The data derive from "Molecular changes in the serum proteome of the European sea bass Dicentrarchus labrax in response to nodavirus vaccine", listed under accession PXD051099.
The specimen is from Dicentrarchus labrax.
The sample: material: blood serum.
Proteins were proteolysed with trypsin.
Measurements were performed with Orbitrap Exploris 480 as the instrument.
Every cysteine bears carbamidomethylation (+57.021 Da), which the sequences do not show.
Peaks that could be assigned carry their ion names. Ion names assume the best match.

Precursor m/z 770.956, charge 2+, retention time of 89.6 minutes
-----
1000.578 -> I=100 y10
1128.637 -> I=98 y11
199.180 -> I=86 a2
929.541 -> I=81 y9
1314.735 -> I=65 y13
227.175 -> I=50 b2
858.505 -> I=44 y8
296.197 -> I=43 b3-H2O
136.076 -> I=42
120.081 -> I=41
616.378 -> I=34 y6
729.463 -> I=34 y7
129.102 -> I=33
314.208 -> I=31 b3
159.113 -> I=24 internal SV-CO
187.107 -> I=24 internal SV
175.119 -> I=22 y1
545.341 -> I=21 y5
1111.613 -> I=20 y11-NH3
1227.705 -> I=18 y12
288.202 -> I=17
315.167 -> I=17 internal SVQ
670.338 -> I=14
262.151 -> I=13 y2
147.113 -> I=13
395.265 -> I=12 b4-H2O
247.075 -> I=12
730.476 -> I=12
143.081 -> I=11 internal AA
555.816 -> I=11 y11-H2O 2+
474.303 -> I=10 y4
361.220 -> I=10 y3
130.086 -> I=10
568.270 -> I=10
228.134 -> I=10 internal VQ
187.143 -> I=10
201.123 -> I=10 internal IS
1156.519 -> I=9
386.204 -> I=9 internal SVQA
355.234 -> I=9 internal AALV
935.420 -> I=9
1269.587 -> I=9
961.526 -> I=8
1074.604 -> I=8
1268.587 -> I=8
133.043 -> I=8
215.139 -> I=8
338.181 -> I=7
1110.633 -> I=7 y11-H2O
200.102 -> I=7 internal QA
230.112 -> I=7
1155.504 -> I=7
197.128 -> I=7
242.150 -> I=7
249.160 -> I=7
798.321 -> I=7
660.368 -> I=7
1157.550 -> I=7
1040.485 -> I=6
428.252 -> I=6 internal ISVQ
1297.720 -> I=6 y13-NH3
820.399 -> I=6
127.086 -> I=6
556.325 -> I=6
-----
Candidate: LISVQAAELAALVSR
Match confidence: secure
Mods: none | Chemical formula: C68H121N19O21 | Intensity explained: 72% | Backbone bonds with an ion: 13 of 14 | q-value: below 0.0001 | Protein: C1q domain-containing protein (LOC127369262, A0A8C4H1B5) | Organism: Dicentrarchus labrax